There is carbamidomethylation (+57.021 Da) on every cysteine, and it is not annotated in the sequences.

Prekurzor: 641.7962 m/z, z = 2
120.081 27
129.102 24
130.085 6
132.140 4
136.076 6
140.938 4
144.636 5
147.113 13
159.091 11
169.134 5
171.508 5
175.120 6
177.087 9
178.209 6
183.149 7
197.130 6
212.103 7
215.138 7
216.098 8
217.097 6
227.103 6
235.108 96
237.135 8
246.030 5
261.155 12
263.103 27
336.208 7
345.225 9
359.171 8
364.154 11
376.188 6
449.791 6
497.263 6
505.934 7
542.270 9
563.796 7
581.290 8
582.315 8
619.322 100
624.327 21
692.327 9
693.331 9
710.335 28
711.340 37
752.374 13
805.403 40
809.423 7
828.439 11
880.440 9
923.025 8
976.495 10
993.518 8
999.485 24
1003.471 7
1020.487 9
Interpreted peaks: y1 +K (147.113); y2 +N (261.155); y5 +PNF (619.322); y6 +W (805.403); y8 +TN (1020.487); b2 +DF (263.103); b3 +T (364.154); y1-H2O (129.102); y1-NH3 (130.085); y8-NH3 (1003.471); a2 (235.108); internal PN (212.103); internal TN (216.098); internal PNF (359.171); Imm-F (120.081); Imm-W (159.091)
Best match: DFTNWPNFNK
Certainty: 0.99
Mods: none
Chemical formula: C60H79N15O17
Monoisotopic mass: 1281.5778 Da
Precursor mass error: +0.0 ppm
Share of listed intensity explained: 53%
Cleavages seen: 6 of 9
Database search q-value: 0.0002
Stretches of unproven order: D1-F2, P6-F8

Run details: The study covers Spodoptera frugiperda and Trichoplusia ni. Conditions of this sample: strain: High Five; material: cells; extract: tryptic peptides, high pH reversed-phase prefractionated; method: MaxQuant Andromeda peak list, HCD FTMS. Peptides were produced with trypsin as the protease. These are deconvoluted peaks, so an ion of higher charge, the precursor included, can appear at its 1+ m/z.